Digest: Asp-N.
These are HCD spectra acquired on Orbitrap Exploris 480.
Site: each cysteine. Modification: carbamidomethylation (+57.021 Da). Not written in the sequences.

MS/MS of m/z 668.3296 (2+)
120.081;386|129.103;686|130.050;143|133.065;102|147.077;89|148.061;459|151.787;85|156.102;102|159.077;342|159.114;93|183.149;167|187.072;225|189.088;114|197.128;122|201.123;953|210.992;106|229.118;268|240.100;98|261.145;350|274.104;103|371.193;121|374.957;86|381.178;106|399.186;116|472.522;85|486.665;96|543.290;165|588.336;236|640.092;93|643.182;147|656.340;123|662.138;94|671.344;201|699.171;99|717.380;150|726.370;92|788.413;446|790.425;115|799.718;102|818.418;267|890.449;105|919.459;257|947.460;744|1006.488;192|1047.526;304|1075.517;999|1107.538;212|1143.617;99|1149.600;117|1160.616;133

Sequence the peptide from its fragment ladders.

The neutral mass calculated from the precursor m/z 668.3296 and charge 2+ is 1334.645 Da.

Beginning at water plus a proton (19.018), read the y ions from the C-terminus:
y1 148.061: +129.043 = E
y2 261.145: +113.084 = L/I
y? 1149.600: +888.455 = a stretch that the mass alone does not identify
Remainder from the last y ion to MH+: 186.05 = maybe A + D, or E + G; order not shown

b-ion series, N-terminus onward, starting at 1.007 (a proton):
b? 187.072: +186.065 = maybe W, or A + D, or E + G; order not shown
b? 274.104: +87.032 = S
b? 543.290: +269.186 = maybe L/I + R; order not shown
b? 671.344: +128.054 = Q
b? 818.418: +147.074 = F
b? 947.460: +129.042 = E
b? 1075.517: +128.057 = Q
Gap from the last b ion to MH+ - H2O: 242.12 = maybe E + L/I, or K + N; order not shown

Result: [gap 186.065]S[gap 269.186]QFEQLE, incomplete where a mass is shown. I and L are not distinguished.

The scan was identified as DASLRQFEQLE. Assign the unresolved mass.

186.065 Da is DA, whose residues add up to 186.064.
269.186 Da is LR, whose residues add up to 269.185.
Its calculated mass is 1334.647 Da, and the precursor gives 1334.645.

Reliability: 99%
Ions assigned: 148.061 -> y1 +E, 261.145 -> y2 +L, 1149.600 -> y9, 187.072 -> b2 +DA, 274.104 -> b3 +S, 543.290 -> b5 +LR, 671.344 -> b6 +Q, 818.418 -> b7 +F, 947.460 -> b8 +E, 1075.517 -> b9 +Q, 130.050 -> y1-18, 371.193 -> y3-18, 159.077 -> a2, 790.425 -> a7, 919.459 -> a8, 1047.526 -> a9, 201.123 -> int SL, 120.081 -> F immonium